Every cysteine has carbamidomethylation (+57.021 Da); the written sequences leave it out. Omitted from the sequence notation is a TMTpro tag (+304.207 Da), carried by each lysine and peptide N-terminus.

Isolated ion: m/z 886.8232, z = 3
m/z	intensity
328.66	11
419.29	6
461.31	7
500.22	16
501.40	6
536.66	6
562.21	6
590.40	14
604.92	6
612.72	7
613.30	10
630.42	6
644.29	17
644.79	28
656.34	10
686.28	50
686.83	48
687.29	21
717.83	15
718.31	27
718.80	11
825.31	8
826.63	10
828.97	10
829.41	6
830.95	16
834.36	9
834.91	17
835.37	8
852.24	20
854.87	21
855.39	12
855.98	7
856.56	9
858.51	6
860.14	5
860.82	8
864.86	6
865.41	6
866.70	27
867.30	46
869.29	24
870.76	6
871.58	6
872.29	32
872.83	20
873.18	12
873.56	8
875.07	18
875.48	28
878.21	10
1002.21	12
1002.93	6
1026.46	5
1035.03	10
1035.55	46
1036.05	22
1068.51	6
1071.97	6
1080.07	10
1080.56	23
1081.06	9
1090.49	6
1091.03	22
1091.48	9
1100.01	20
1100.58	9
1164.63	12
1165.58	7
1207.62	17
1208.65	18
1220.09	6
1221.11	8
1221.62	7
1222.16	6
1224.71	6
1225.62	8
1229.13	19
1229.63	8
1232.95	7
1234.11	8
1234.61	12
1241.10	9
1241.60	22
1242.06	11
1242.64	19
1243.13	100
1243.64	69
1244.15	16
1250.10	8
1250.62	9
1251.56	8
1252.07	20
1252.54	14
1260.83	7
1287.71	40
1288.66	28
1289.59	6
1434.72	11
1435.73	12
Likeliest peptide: REPITGISEFPQLTERPVER - 99%
Formula: C111[13C]7H193N31[15N]2O36
Precursor mass error: +0.6 ppm
Intensity explained: 33%
Cleavages seen: 8 of 19
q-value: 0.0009
Species: Streptomyces formicae
Peak labels: y5²⁺ = 328.66 | b1 = 461.31 | y4 = 500.22 | y4 13C = 501.40 | b2 = 590.40 | y10²⁺ = 613.30 | b9²⁺ = 644.29 | y5 = 656.34 | y11²⁺ = 686.28 | b10²⁺ = 718.31 | b12²⁺ = 830.95 | a5 = 873.56 | b13-H2O²⁺ = 878.21 | b15²⁺ = 1002.21 | y18²⁺ = 1035.55 | b16²⁺ = 1080.56 | y19²⁺ = 1100.01 | y10 = 1224.71 | b19²⁺ = 1243.13 | b9 = 1287.71 | b9 13C = 1288.66 | b10 = 1434.72 | b10 13C = 1435.73

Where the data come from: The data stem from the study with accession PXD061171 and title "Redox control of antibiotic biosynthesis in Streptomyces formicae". The specimen is from Streptomyces formicae. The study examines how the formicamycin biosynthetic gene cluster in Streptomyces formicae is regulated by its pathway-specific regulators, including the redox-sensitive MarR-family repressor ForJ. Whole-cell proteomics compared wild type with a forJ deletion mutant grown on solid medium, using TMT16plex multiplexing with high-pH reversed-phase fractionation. Experimental condition: material: whole-cell biomass; medium: SFM agar; time: 5 days growth. The protein sample was treated with trypsin for digestion. The instrument was Orbitrap Eclipse, and the fragmentation method was CID. Fragment masses are of low resolution, good to about 0.5 m/z.